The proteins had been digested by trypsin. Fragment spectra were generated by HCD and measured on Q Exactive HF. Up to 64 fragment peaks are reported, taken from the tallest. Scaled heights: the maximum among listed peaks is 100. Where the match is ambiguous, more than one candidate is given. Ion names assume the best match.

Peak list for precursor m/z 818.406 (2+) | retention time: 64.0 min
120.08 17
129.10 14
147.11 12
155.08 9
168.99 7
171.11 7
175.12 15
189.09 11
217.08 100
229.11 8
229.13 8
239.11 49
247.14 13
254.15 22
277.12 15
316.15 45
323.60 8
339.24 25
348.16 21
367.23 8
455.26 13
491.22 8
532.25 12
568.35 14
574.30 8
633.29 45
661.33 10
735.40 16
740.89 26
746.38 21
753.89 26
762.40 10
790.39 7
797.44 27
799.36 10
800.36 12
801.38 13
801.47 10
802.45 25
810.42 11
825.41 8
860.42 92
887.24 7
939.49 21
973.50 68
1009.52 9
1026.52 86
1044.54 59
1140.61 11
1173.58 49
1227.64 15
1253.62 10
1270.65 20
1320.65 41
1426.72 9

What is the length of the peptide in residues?
The peptide is 14 residues long.

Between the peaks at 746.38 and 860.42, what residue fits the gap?
The step is 114.04; asparagine (N) has residue mass 114.04 and matches it.

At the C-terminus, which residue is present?
R (arginine).

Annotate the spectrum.
120.08 -> immonium F, 175.12 -> y1+, 189.09 -> a2+, 217.08 -> b2+, 247.14 -> internal VF, 277.12 -> internal FE, 316.15 -> b3+, 348.16 -> internal FEA, 532.25 -> y4+, 633.29 -> y5+, 746.38 -> y6+, 860.42 -> y7+, 973.50 -> y8+, 1044.54 -> y9+, 1173.58 -> y10+, 1320.65 -> y11+

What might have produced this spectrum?
1. SEVFEAINITNNER [0.99]

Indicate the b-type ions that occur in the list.
b2 and b3.

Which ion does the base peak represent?
The m/z 217.08 peak is b2+, meaning the first 2 residues (SE), charge 1+.